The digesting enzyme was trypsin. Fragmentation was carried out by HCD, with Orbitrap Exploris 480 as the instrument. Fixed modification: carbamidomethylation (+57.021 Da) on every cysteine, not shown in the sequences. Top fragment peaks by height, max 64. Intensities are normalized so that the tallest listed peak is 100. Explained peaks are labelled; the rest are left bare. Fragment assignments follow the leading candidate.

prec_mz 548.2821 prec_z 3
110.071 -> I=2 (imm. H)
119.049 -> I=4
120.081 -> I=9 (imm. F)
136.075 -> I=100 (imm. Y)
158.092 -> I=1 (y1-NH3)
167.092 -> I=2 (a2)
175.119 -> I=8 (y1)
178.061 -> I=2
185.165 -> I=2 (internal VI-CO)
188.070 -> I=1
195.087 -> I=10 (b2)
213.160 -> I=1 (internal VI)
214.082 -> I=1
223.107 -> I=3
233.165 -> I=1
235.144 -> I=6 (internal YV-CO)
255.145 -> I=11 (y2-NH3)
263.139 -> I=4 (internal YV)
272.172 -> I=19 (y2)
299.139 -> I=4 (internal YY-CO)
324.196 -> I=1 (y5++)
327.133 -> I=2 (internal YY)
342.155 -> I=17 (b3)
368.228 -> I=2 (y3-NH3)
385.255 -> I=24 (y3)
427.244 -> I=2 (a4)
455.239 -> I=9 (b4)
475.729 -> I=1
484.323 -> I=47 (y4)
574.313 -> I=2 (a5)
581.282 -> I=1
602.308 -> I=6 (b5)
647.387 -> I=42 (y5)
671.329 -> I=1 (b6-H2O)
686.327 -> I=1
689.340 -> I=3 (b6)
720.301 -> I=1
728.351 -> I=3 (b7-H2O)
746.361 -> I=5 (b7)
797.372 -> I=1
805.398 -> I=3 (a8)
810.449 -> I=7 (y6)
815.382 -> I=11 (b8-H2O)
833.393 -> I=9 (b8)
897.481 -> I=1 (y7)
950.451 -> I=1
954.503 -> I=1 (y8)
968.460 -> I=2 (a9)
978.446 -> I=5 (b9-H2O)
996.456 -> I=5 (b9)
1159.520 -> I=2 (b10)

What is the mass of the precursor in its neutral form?
Applying (m/z − 1.00728) × 3 yields 1641.824 Da.

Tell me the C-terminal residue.
That is arginine (R).

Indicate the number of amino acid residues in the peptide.
Length: 14 residues.

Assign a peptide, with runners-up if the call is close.
1. GHFIFSGSYYVIPR - 99%

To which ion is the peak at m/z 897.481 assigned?
That peak, m/z 897.481, is y7: the last 7 residues (SYYVIPR), charge 1+.

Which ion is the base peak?
m/z: 136.075 | Ion: imm. Y | Description: the immonium ion of tyrosine